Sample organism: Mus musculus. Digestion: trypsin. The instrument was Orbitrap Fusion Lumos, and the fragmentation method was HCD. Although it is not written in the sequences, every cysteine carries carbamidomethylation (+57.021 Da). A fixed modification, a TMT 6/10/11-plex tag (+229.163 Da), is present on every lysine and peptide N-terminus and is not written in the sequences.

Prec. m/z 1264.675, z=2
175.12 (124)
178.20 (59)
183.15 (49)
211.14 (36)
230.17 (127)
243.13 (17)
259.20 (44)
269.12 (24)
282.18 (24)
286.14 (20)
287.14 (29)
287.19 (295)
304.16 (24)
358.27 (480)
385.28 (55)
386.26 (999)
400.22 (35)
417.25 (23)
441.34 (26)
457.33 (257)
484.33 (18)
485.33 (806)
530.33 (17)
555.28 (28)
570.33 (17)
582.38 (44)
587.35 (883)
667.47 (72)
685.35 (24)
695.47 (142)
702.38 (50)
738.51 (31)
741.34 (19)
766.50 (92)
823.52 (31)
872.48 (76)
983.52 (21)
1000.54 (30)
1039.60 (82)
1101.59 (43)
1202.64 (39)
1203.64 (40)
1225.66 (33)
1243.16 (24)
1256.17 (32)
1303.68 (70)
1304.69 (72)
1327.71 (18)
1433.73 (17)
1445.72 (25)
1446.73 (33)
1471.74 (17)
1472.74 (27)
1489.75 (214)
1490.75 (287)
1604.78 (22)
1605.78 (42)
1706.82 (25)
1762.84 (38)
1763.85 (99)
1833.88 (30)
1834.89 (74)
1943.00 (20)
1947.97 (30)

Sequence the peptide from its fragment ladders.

Given a precursor m/z of 1264.675 and a charge of 2+, the neutral mass equals 2527.335 Da.

y ions, from the C-terminus, starting at water plus a proton (19.018):
y1 175.12: +156.10 = R
y2 304.16: +129.04 = E
y3 417.25: +113.09 = L/I
y4 530.33: +113.08 = L/I
y5 587.35: +57.02 = G
y6 702.38: +115.03 = D
y8 872.48: +170.10 = a gap consistent with A + V, or G + L/I
y9 1000.54: +128.06 = Q
y10 1101.59: +101.05 = T
y11 1202.64: +101.05 = T
y12 1303.68: +101.04 = T
y? 1489.75: +186.07 = a gap consistent with W, or A + D, or E + G
y? 1604.78: +115.03 = D
y? 1762.84: +158.06 = a gap consistent with A + S, or G + T
y? 1833.88: +71.04 = A
Final y -> MH+: 694.46 = an open gap

The b ladder begins at 1.007 (a proton) and is read from the N-terminus:
b1 287.19: +286.18 = G with the terminal +229.16
b2 386.26: +99.07 = V
b3 485.33: +99.07 = V
b4 582.38: +97.05 = P
b5 695.47: +113.09 = L/I
b6 766.50: +71.03 = A
b7 823.52: +57.02 = G
b9 1039.60: +216.08 = a gap consistent with D + T, or E + S
b? 1225.66: +186.06 = a gap consistent with W, or A + D, or E + G

The complement of y 1604.78 lies 101.05 from b 823.52: T

Reading, N- to C-terminus: GVVPLAGTD<gap 186.06>TTTQ<gap 170.10>DGLLER (unresolved stretches are given as masses). L is written for L/I.

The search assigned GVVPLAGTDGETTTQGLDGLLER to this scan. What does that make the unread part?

Gap 186.06 -> GE (186.064)
Gap 170.10 -> GL (170.106)
Peptide mass: 2527.333 Da (calculated).

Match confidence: 0.99
Peaks accounted for:
ion	m/z
y1	175.12
y2	304.16
y3	417.25
y4	530.33
y5	587.35
y6	702.38
y8	872.48
y9	1000.54
y10	1101.59
y11	1202.64
y12	1303.68
y14	1489.75
y15	1604.78
y17	1762.84
y18	1833.88
b1	287.19
b2	386.26
b3	485.33
b4	582.38
b5	695.47
b6	766.50
b7	823.52
b9	1039.60
b11	1225.66
y2-NH3	287.14
y3-NH3	400.22
y5-NH3	570.33
y6-NH3	685.35
y9-NH3	983.52
y14-H2O	1471.74
a1	259.20
a2	358.27
a3	457.33
a5	667.47
a6	738.51
precursor-NH3^2	1256.17
int PL-CO	183.15
int PL	211.14
int LE	243.13
int PLA	282.18
int GLD	286.14
int PLAGTD	555.28
whole tag	230.17
y11 isotope	1203.64
y12 isotope	1304.69
y14-H2O isotope	1472.74
y14 isotope	1490.75
y15 isotope	1605.78